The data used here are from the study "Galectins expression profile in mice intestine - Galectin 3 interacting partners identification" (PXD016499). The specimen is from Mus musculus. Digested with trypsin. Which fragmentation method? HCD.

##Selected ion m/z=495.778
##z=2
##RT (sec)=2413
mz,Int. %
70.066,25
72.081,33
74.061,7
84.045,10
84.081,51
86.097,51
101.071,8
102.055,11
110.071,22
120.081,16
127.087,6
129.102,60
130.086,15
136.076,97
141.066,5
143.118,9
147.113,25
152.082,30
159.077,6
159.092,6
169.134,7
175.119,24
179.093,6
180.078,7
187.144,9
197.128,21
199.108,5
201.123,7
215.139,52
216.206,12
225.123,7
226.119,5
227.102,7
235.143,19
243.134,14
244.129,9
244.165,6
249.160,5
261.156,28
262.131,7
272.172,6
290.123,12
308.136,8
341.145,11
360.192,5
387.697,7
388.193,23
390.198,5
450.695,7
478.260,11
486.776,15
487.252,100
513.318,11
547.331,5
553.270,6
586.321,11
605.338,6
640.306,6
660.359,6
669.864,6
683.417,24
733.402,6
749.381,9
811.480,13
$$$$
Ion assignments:
imm P	70.066
imm V	72.081
imm Q-NH3	84.045
imm L/I	86.097
imm Q	101.071
imm H	110.071
a1+	152.082
y1+	175.119
b1+	180.078
y2+	272.172
b2-H2O+	290.123
b2+	308.136
b6++	360.192
parent-H2O++	486.776
y4+	513.318
y6+	683.417
y7+	811.480
Peptide call: [Acetyl]-HQAVQLPR
Estimated confidence: low, 45%